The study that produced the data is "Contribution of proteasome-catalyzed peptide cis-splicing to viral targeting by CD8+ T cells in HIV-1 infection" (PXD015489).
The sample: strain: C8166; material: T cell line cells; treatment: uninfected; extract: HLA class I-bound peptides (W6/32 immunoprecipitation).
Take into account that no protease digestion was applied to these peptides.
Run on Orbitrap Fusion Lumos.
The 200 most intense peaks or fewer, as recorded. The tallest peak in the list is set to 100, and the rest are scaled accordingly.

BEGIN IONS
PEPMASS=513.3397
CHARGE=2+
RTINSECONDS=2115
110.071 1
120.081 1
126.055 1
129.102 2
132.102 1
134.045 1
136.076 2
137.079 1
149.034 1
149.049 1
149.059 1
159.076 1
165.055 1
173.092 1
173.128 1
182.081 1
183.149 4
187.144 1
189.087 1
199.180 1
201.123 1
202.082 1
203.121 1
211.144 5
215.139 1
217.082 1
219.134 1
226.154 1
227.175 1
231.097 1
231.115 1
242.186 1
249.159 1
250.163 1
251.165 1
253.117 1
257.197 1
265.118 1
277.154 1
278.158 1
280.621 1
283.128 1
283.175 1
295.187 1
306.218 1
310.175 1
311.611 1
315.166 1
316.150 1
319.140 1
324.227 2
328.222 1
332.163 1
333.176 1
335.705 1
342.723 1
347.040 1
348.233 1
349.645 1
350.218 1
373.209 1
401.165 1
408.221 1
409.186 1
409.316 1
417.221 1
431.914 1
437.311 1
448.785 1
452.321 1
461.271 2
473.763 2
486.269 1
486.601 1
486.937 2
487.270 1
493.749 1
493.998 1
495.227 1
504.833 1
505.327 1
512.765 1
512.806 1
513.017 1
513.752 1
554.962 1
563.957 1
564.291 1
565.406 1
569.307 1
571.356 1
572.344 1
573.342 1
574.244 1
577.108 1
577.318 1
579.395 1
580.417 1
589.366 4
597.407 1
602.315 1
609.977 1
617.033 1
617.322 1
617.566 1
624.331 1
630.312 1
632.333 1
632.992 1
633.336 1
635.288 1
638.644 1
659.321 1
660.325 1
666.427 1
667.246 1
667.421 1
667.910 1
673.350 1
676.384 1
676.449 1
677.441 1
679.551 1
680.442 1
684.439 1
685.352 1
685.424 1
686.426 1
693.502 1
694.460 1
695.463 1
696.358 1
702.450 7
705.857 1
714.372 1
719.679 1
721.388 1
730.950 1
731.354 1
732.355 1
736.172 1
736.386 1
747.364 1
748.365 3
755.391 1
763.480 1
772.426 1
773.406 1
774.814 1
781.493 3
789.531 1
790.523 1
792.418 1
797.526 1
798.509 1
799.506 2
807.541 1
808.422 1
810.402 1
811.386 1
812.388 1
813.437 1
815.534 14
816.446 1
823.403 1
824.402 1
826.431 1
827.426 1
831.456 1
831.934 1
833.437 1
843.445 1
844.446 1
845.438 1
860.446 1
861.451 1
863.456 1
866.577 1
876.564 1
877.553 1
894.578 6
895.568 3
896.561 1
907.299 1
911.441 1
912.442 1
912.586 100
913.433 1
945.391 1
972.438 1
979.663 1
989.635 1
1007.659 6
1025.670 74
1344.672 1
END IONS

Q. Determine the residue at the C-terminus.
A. Leucine or isoleucine, i.e. L/I.

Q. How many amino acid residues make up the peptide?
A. Number of residues: 9.

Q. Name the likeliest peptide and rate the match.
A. IPLIKKNSL - 0.99

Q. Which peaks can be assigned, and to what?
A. 912.586 y8 | 1025.670 precursor | 815.534 y7 | 702.450 y6 | 894.578 b8 | 211.144 b2 | 589.366 y5 | 183.149 a2 | 895.568 y8-NH3 | 324.227 b3 | 461.271 y4 | 807.541 b7 | 684.439 y6-H2O | 694.460 internal PLIKKN | 798.509 y7-NH3 | 876.564 b8-H2O | 437.311 b4 | 219.134 y2 | 580.417 internal PLIKK | 866.577 a8 | 685.424 y6-NH3 | 571.356 y5-H2O | 409.316 a4 | 797.526 y7-H2O | 257.197 internal KK | 693.502 b6 | 452.321 internal PLIK | 572.344 y5-NH3 | 132.102 y1 | 199.180 internal LI-CO | 333.176 y3 | 242.186 internal IK | 565.406 b5 | 789.531 b7-H2O | 306.218 b3-H2O | 202.082 internal NS | 227.175 internal LI | 201.123 y2-H2O | 316.150 y3-NH3 | 877.553 b8-NH3 | 342.723 y6-H2O++ | 790.523 b7-NH3 | 315.166 y3-H2O | 295.187 y5++ | 695.463 internal PLIKKN M+1 | 686.426 y6-NH3 M+1

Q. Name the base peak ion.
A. Ion: y8. m/z: 912.586. Corresponds to the last 8 residues (PLIKKNSL), charge 1+.

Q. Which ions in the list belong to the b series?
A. b2, b3, b4, b5, b6, b7 and b8.

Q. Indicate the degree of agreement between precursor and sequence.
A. m/z (calc) = 513.3395; error = +0.4 ppm.